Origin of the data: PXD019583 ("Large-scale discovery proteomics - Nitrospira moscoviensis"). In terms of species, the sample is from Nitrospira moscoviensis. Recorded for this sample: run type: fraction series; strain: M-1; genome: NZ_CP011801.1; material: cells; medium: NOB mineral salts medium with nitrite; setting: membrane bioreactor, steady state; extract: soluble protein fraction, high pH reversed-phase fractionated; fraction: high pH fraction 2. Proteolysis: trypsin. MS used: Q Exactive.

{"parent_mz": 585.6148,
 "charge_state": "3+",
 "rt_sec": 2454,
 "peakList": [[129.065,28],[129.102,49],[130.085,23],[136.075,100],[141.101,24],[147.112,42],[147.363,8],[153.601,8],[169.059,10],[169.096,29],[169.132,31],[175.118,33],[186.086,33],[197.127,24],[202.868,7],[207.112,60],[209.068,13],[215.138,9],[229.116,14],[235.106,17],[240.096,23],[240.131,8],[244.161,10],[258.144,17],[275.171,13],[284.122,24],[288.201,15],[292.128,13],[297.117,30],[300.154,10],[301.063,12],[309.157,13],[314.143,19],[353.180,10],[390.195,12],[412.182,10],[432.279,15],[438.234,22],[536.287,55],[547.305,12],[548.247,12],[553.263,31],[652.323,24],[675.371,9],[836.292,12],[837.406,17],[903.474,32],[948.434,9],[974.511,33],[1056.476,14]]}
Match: AYGQQIEQGQVDYQK - secure, 99%
Molecular formula: C76H115N21O27 | Matched intensity: 43% | Cleavages seen: 9 of 14
Interpreted peaks:
136.08 immonium Y
207.11 a2
129.10 y1-H2O
147.11 y1
553.26 y4
652.32 y5
130.09 y1-NH3
438.23 y3
314.14 int(GQQ)
258.14 y2-NH3
235.11 b2
837.41 y7
292.13 b3
275.17 y2
548.25 b5
948.43 y8-NH3
Likely also present: VPADLQDVSVK [z=2] - b2 197.13, y4 432.28, y5 547.31, y8 903.47, y9 974.51